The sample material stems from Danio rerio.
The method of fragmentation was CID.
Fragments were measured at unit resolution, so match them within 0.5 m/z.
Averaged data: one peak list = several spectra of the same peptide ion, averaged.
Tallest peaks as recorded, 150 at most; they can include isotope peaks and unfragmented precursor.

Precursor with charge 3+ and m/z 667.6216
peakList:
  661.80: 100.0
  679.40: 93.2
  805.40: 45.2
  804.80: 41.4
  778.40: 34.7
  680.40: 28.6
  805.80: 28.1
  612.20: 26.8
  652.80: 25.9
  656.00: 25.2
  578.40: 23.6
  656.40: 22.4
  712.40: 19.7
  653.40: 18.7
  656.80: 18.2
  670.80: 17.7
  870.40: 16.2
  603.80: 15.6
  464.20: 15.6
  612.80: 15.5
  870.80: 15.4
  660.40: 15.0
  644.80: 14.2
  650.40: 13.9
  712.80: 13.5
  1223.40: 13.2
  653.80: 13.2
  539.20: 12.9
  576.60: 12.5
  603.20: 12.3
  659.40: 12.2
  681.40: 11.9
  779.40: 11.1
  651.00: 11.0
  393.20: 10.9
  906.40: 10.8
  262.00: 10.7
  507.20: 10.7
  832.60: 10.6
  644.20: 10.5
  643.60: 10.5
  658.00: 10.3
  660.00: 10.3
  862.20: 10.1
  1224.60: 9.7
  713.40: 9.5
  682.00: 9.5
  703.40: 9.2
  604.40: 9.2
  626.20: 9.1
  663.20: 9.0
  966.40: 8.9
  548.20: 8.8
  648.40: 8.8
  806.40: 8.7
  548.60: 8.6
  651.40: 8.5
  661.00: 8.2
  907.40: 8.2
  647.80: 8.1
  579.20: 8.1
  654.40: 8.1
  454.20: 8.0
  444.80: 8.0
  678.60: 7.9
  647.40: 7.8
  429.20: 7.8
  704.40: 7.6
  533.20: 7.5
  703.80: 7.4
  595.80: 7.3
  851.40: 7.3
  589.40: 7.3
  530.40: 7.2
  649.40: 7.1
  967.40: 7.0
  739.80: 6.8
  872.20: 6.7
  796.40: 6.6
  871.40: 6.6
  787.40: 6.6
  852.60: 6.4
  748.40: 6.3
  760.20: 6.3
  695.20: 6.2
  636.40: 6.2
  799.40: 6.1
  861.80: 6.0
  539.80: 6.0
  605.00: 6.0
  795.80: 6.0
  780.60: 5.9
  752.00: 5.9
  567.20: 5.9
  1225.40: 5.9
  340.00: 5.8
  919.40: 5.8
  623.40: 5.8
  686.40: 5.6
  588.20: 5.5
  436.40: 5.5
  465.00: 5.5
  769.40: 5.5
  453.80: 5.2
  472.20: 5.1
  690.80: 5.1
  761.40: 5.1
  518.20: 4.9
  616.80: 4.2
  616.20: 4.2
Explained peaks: {"262.00": "y2", "464.20": "y4", "578.40": "y5", "679.40": "y6", "778.40": "y7", "906.40": "y8", "518.20": "y9²⁺", "690.80": "y12²⁺", "507.20": "b5", "851.40": "b9", "966.40": "b10", "548.20": "b11²⁺", "1223.40": "b12", "612.20": "b12²⁺", "712.40": "b14²⁺", "769.40": "b15²⁺", "870.40": "b17²⁺", "393.20": "y3 or b4", "603.20": "b7-H2O or b12-H2O²⁺", "804.80": "y15²⁺ or b16²⁺", "680.40": "y6 isotope", "779.40": "y7 isotope", "1224.60": "b12 isotope"}
Best match: YGTANGGTEDEQVTNAMDK
Reliability: 0.99
Elemental formula: C80H125N23O35S
Monoisotopic mass: 1999.8429 Da
Backbone bonds with an ion: 10 of 18
Residues whose order the peaks leave open: Y1-N5, T8-E9, A16-M17, D18-K19